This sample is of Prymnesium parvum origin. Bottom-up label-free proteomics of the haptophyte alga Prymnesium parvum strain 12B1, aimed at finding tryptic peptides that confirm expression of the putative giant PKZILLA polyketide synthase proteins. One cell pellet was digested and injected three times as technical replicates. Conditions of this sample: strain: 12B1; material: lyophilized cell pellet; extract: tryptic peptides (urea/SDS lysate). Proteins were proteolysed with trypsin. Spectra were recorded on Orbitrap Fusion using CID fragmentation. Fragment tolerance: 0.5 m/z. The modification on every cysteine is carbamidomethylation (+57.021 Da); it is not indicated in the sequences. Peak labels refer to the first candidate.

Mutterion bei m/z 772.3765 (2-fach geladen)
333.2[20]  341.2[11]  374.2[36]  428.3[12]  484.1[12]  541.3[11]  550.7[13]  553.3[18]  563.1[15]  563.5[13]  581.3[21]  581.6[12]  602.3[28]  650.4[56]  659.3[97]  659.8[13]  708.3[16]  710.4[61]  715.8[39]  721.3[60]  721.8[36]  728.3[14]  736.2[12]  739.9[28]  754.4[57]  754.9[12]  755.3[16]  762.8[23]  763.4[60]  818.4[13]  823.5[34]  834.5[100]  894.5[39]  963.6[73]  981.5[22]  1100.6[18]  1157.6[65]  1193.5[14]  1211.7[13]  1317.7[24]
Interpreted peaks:
y3	333.2
y6	650.4
y7	721.3
y8	834.5
y9	963.6
y10	1100.6
y10²⁺	550.7
y11	1157.6
y12	1317.7
y12²⁺	659.3
y13²⁺	715.8
b5	581.3
b6	710.4
b7	823.5
b8	894.5
b9	981.5
b11	1211.7
b11-H2O	1193.5
a5	553.3
y5 or b5-H2O	563.5
precursor-H2O²⁺	763.4
Rank 1: LLCGHELASTEASR
Probability correct: 99%
Monoisotopic mass: 1542.7460 Da; Error: -4.9 ppm; Intensity explained: 70%; Bond coverage: 10 of 13; From protein: Uncharacterized protein (AB1Y20_004969, A0AB34J568); Taxon: Prymnesium parvum; Stretches of unproven order: T10-E11, A12-R14